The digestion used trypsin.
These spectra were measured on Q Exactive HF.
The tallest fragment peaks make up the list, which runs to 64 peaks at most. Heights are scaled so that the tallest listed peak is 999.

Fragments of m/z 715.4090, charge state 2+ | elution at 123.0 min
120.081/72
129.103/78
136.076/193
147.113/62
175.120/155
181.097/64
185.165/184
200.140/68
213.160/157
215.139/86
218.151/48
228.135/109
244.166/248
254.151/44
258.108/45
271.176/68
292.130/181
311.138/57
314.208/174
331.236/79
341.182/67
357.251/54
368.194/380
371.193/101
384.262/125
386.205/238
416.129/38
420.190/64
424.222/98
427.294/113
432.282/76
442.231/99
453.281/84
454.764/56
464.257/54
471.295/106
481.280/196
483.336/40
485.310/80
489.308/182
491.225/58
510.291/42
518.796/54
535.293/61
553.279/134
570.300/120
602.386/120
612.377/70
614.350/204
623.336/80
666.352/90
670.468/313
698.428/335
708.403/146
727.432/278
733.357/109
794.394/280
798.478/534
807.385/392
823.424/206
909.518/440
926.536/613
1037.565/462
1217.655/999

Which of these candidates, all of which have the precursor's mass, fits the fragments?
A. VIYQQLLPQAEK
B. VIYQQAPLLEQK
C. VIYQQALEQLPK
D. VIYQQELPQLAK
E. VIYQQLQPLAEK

Select C (VIYQQALEQLPK).

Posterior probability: 0.99
Ions assigned:
147.113  y1
244.166  y2
357.251  y3
485.310  y4
614.350  y5
727.432  y6
798.478  y7
926.536  y8
1217.655  y10
213.160  b2
129.103  y1-H2O
454.764  y8-H2O++
1037.565  y9-NH3
518.796  y9-H2O++
185.165  a2
258.108  int. EQ
292.130  int. YQ
371.193  int. LEQ
420.190  int. YQQ
442.231  int. QALE
491.225  int. YQQA
136.076  immonium Y